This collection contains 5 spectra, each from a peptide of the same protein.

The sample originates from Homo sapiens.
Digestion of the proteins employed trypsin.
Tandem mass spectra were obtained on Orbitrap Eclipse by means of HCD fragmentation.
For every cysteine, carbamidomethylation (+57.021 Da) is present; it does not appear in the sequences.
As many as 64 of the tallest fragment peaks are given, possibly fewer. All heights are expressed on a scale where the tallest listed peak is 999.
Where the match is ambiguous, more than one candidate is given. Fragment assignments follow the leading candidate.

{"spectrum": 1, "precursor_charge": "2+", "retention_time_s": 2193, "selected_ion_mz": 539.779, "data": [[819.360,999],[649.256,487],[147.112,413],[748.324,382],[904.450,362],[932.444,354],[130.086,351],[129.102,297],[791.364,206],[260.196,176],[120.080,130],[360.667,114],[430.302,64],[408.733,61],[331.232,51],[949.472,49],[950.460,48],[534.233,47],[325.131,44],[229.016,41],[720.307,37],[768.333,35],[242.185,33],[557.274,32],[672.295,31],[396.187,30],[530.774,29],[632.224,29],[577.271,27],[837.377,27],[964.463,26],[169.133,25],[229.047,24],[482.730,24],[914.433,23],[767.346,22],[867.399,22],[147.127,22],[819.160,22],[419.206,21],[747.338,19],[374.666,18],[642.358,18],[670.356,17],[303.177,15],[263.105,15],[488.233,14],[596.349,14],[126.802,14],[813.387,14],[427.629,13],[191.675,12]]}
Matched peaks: {"y1": 147.112, "y2": 260.196, "y3": 331.232, "y4": 430.302, "y7(2+)": 408.733, "b2": 263.105, "b3": 419.206, "b4": 534.233, "b5": 649.256, "b5(2+)": 325.131, "b6": 748.324, "b6(2+)": 374.666, "b7": 819.360, "b8": 932.444, "y1-18": 129.102, "y1-17": 130.086, "y2-18": 242.185, "b5-17": 632.224, "b8-18": 914.433, "a7": 791.364, "a8": 904.450, "p-18(2+)": 530.774, "imm F": 120.080}
Proposed peptide: FDRDDVALK (high)

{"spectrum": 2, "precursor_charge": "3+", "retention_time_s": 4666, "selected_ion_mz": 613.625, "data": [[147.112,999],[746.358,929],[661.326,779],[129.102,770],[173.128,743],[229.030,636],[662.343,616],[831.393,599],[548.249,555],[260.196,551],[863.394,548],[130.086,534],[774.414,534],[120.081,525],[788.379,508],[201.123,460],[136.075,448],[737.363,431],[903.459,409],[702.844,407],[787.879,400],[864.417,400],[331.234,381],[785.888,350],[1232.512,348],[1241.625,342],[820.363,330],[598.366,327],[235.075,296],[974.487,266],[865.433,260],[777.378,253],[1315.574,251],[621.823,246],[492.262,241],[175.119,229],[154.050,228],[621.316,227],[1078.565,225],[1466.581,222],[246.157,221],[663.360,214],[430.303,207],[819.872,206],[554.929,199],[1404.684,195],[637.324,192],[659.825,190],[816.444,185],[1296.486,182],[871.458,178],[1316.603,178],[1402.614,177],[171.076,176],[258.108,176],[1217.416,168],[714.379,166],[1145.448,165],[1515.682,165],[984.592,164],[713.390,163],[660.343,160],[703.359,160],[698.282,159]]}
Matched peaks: {"y1": 147.112, "y2": 260.196, "y3": 331.234, "y4": 430.303, "y7": 816.444, "y9": 1078.565, "y10": 1241.625, "y10(2+)": 621.316, "y11": 1404.684, "y11(2+)": 702.844, "y12(2+)": 746.358, "y13(2+)": 819.872, "y14(2+)": 863.394, "b2": 201.123, "y1-18": 129.102, "y1-17": 130.086, "y12-18(2+)": 737.363, "y13-64(2+)": 787.879, "y14-64(2+)": 831.393, "b13-64": 1515.682, "a2": 173.128, "imm F": 120.081, "imm Y": 136.075, "y10(2+)+i": 621.823, "y13-64(2+)+i": 788.379}
Proposed peptide: LSM(ox)SYYFDRDDVALK (high)

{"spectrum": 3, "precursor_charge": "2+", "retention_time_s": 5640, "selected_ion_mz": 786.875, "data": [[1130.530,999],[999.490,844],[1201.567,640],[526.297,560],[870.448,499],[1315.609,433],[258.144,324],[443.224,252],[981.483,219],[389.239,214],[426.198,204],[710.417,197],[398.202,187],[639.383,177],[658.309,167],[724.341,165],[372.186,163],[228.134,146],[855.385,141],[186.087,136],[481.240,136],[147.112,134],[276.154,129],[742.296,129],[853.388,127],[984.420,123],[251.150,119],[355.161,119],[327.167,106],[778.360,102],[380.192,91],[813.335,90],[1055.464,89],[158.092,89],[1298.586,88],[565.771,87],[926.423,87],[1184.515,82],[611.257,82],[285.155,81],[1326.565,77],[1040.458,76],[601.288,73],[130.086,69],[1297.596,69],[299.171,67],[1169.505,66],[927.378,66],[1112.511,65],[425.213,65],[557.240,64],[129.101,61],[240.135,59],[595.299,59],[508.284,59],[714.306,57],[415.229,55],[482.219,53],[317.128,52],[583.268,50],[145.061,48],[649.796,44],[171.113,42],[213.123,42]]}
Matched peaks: {"y1": 147.112, "y2": 276.154, "y3": 389.239, "y4": 526.297, "y5": 639.383, "y6": 710.417, "y7": 870.448, "y8": 999.490, "y9": 1130.530, "y9(2+)": 565.771, "y10": 1201.567, "y10(2+)": 601.288, "y11": 1315.609, "y11(2+)": 658.309, "b2": 145.061, "b3": 258.144, "b4": 372.186, "b5": 443.224, "b11": 1184.515, "b12": 1297.596, "y1-18": 129.101, "y1-17": 130.086, "y4-18": 508.284, "y8-18": 981.483, "y9-18": 1112.511, "y11-17": 1298.586, "y11-17(2+)": 649.796, "b3-18": 240.135, "b4-17": 355.161, "b5-18": 425.213, "b5-17": 426.198, "b6-17": 557.240, "a5": 415.229, "p-17(2+)": 778.360, "internal NA-28": 158.092, "internal GL": 171.113, "internal NA": 186.087, "internal LN": 228.134, "internal LH": 251.150, "internal GLN": 285.155, "internal LNA": 299.171, "internal NAM": 317.128, "internal HLE": 380.192, "internal CALH": 482.219}
Proposed peptide: SGLNAMECALHLEK (high)

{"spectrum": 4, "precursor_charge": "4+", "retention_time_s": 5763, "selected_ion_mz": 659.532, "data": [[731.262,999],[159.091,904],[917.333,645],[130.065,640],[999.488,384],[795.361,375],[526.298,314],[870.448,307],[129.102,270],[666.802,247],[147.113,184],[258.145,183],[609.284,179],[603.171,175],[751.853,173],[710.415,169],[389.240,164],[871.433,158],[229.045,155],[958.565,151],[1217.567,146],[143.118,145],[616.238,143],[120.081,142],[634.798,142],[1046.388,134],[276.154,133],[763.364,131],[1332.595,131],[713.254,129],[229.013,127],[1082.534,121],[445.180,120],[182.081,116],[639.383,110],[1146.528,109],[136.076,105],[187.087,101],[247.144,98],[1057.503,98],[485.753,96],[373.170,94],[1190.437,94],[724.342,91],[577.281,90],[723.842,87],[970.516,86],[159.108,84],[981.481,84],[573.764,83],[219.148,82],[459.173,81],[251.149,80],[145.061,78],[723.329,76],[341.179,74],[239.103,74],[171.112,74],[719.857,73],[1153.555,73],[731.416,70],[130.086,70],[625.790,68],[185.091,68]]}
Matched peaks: {"y1": 147.113, "y2": 276.154, "y3": 389.240, "y4": 526.298, "y5": 639.383, "y6": 710.415, "y7": 870.448, "y8": 999.488, "y9": 1146.528, "y9(2+)": 573.764, "y10": 1217.567, "y10(2+)": 609.284, "y11": 1332.595, "y11(2+)": 666.802, "y12(2+)": 723.329, "y13(2+)": 751.853, "y14(2+)": 795.361, "b3": 341.179, "b5": 616.238, "b6": 731.262, "b7": 917.333, "b7(2+)": 459.173, "b8": 1046.388, "b10": 1190.437, "y1-18": 129.102, "y1-17": 130.086, "y2-18": 258.145, "y8-18": 981.481, "y11-64(2+)": 634.798, "y14-64(2+)": 763.364, "b6-18": 713.254, "internal GL-28": 143.118, "internal SG": 145.061, "internal GL": 171.112, "internal LH": 251.149, "internal SGLN(deam)": 373.170, "internal PDCDD": 603.171, "imm W": 159.091}
Proposed peptide: KPDCDDWESGLN(deam)AM(ox)ECALHLEK (high)

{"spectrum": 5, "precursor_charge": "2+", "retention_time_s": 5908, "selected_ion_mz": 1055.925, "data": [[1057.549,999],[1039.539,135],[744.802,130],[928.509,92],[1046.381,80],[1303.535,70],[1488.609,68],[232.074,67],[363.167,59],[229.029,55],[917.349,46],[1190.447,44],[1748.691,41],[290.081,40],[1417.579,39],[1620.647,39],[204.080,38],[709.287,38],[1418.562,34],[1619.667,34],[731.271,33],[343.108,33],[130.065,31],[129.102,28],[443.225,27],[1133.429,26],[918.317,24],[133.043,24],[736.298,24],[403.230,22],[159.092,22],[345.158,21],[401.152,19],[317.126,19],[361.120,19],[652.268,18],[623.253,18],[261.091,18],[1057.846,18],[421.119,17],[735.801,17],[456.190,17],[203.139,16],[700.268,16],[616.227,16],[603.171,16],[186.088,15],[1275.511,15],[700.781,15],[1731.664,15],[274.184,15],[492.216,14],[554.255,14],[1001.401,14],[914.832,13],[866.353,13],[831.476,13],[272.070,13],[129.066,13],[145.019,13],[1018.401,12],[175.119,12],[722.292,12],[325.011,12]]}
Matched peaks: {"y2": 203.139, "y3": 363.167, "y4": 492.216, "y5": 623.253, "b6": 731.271, "b7": 917.349, "b8": 1046.381, "b9": 1133.429, "b10": 1190.447, "b11": 1303.535, "b11(2+)": 652.268, "b12": 1417.579, "b12(2+)": 709.287, "b13": 1488.609, "b13(2+)": 744.802, "b14": 1619.667, "b15": 1748.691, "y3-18": 345.158, "b12-17(2+)": 700.781, "b13-18(2+)": 735.801, "b13-17(2+)": 736.298, "b15-17": 1731.664, "a8": 1018.401, "internal NAM": 317.126, "internal ECA-18": 343.108, "internal ECA": 361.120, "internal MEC": 421.119, "internal PDCDD": 603.171, "imm C(cam)": 133.043, "imm W": 159.092}
Proposed peptide: KPDCDDWESGLNAMECAL (high)

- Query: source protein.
  Ferritin heavy chain (FTH1, P02794).

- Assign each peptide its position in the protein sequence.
  LSMSYYFDRDDVALK (36-50), FDRDDVALK (42-50), KPDCDDWESGLNAMECAL (88-105), KPDCDDWESGLNAMECALHLEK (88-109), SGLNAMECALHLEK (96-109).

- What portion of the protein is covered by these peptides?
  Coverage by residue: 37 of 183 (20%).